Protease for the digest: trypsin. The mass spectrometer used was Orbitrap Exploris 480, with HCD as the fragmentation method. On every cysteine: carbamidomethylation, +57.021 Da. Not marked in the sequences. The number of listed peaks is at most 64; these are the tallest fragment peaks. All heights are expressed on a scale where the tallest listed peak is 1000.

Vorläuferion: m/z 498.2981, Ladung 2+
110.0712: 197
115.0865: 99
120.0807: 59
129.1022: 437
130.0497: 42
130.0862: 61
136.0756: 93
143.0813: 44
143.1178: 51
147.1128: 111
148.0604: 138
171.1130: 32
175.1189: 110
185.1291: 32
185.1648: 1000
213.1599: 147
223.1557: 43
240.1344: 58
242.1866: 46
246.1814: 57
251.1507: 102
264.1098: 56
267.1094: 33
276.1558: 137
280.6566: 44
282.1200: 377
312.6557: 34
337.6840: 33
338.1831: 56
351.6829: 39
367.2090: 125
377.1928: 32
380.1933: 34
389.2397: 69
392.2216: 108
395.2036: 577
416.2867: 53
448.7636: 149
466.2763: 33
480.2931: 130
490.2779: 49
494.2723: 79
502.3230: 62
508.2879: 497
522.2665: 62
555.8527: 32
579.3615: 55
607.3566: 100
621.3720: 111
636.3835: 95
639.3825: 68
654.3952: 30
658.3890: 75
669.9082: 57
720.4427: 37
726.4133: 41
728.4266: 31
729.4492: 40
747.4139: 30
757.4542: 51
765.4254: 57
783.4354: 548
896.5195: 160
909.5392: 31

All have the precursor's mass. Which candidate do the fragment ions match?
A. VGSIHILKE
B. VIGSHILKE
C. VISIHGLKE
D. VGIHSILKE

Option B. Matched b and y ion counts: 10 for A, 14 for B, 10 for C and 10 for D.

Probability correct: 0.99
Interpreted peaks: 185.1648 (a2), 395.2036 (internal IGSH), 783.4354 (y7), 282.1200 (internal GSH), 110.0712 (imm H), 896.5195 (y8), 448.7636 (y8++), 213.1599 (b2), 148.0604 (y1), 276.1558 (y2), 621.3720 (y5-H2O), 392.2216 (y7++), 251.1507 (internal HI), 607.3566 (b6), 494.2723 (b5), 389.2397 (y3), 639.3825 (y5), 502.3230 (y4), 765.4254 (y7-H2O), 264.1098 (internal GSH-H2O), 338.1831 (internal SHI), 579.3615 (a6), 143.1178 (internal IG-CO), 242.1866 (a3), 223.1557 (internal HI-CO), 130.0497 (y1-H2O), 726.4133 (y6), 720.4427 (b7), 466.2763 (a5), 171.1130 (internal IG)